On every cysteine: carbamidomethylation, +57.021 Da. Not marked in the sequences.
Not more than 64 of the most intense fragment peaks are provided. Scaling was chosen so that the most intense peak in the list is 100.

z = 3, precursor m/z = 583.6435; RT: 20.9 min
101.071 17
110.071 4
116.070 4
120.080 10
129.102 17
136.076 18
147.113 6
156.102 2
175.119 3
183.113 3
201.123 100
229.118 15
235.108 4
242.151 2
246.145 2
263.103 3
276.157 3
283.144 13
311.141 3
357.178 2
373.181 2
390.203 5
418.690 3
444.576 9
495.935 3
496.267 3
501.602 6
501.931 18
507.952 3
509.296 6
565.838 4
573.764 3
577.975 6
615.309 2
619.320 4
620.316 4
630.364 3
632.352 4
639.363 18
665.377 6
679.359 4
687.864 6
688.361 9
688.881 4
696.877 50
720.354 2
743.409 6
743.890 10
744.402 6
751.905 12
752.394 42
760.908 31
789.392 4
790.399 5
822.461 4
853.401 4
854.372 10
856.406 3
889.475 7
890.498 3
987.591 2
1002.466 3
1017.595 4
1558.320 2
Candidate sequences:
1. DLQN[Deamidated]FLKKENKNEK	secure, 99%
Modified residues: deamidation on N4; Error: -1.0 ppm; Share of listed intensity explained: 66%; Cleavages seen: 9 of 13; Source protein: Protein S100-A9 (S100A9, P06702); Organism: Homo sapiens
Interpreted peaks: 101.071 = immonium Q | 120.080 = immonium F | 129.102 = y1-H2O | 147.113 = y1 | 201.123 = a2 | 229.118 = b2 | 235.108 = internal N[Deamidated]F-CO | 242.151 = internal LQ | 263.103 = internal N[Deamidated]F | 276.157 = y2 | 357.178 = b3 | 390.203 = y3 | 509.296 = y8++ | 565.838 = y9++ | 577.975 = precursor-NH3+++ | 615.309 = y5-NH3 | 630.364 = y10-H2O++ | 639.363 = y10++ | 687.864 = y11-H2O++ | 688.361 = y11-NH3++ | 696.877 = y11++ | 751.905 = y12-H2O++ | 752.394 = y12-NH3++ | 760.908 = y12++ | 889.475 = y7

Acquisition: The material is from Homo sapiens. Proteins were cut into peptides with trypsin. The technique used to fragment the peptides was HCD.